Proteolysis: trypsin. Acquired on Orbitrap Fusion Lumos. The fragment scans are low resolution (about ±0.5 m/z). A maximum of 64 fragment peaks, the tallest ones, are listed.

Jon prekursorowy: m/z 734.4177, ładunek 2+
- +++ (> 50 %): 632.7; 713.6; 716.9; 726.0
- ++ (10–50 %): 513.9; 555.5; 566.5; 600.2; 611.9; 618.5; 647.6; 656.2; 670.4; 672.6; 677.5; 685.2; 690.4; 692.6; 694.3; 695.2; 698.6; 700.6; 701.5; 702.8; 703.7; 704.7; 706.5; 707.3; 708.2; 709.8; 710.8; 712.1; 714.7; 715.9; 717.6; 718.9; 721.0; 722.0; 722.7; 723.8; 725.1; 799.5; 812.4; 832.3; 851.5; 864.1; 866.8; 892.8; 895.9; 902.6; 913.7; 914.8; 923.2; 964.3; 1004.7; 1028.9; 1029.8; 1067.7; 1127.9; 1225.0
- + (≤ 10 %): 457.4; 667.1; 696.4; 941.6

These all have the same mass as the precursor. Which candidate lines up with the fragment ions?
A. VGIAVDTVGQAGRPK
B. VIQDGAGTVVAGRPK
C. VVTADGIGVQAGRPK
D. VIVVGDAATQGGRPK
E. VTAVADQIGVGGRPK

Answer: A, VGIAVDTVGQAGRPK. The counts of b and y ions that match are 11 for A, 5 for B, 6 for C, 5 for D and 5 for E.

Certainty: 0.99
Peak assignments:
457.4: y(4)
713.6: y(7)
913.7: y(9)
1028.9: y(10)
600.2: y(12)++
555.5: b(6)
812.4: y(8) or b(9)
725.1: parent-H2O++
714.7: y(7) M+1
1029.8: y(10) M+1